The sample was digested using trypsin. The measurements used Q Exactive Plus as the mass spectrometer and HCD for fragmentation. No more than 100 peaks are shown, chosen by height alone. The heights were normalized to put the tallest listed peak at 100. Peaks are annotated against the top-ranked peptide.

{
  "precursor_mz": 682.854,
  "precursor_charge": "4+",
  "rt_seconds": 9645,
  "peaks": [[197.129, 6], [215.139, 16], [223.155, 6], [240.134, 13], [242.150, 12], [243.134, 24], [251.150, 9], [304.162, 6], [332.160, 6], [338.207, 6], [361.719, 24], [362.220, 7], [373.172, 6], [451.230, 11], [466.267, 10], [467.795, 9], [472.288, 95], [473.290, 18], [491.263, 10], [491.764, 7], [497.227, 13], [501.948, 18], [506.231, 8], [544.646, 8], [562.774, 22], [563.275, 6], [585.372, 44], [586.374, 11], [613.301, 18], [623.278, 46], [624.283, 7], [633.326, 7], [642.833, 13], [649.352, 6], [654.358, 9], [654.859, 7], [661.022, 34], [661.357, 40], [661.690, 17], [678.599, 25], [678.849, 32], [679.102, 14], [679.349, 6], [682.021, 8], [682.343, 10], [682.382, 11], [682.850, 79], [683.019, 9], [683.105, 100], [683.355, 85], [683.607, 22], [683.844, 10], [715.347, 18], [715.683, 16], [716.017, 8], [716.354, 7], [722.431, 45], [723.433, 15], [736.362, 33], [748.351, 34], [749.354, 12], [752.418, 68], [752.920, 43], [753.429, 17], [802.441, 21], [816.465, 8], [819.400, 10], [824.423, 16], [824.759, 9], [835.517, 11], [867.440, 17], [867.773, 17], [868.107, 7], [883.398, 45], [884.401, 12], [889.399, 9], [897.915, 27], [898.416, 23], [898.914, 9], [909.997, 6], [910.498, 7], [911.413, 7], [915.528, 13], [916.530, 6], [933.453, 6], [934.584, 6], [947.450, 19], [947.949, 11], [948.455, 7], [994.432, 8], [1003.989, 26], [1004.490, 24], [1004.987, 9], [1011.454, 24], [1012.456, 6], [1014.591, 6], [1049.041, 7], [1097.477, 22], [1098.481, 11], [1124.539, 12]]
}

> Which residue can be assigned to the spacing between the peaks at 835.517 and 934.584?
Taking the difference yields 99.067, in agreement with valine (V), residue mass 99.068.

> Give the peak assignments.
y4 472.29, y5 585.37, y6 722.43, y6^2 361.72, y7 835.52, y8 934.58, y8^2 467.80, y12^2 654.36, y14^2 752.42, y14^3 501.95, y15^2 816.47, y15^3 544.65, y18^3 661.02, y22^3 824.42, y23^3 867.44, b3 373.17, b5 633.33, b6 748.35, b7 911.41, b9 1097.48, b16^2 897.92, b17^2 947.45, b18^2 1003.99, b19^3 715.35, b2-18 240.13, b16-17^2 889.40, prec-17^4 678.60, prec^4 682.85, int PV 197.13, int LH-28 223.16, int LH 251.15, y6^2 isotope 362.22, y4 isotope 473.29, y5 isotope 586.37, y12^2 isotope 654.86, y18^3 isotope 661.36, y18^3 2nd isotope 661.69, prec-17^4 isotope 678.85, prec-17^4 2nd isotope 679.10, prec-17^4 3rd isotope 679.35, prec^4 isotope 683.11, prec^4 2nd isotope 683.36, prec^4 3rd isotope 683.61, b19^3 isotope 715.68, b19^3 2nd isotope 716.02, b19^3 3rd isotope 716.35, y6 isotope 723.43, b6 isotope 749.35, y14^2 isotope 752.92, y22^3 isotope 824.76, y23^3 isotope 867.77, y23^3 2nd isotope 868.11, b16^2 isotope 898.42, b16^2 2nd isotope 898.91, b17^2 isotope 947.95, b17^2 2nd isotope 948.46, b18^2 isotope 1004.49, b18^2 2nd isotope 1004.99, b9 isotope 1098.48

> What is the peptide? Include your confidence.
{"KEDFLDYGEKPVNSGDVLHLPTVR": "firm"}

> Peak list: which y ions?
y4, y5, y6, y7, y8, y12, y14, y15, y18, y22 and y23.

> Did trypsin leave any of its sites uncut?
The missed-cleavage count is 1, with no cut after K1.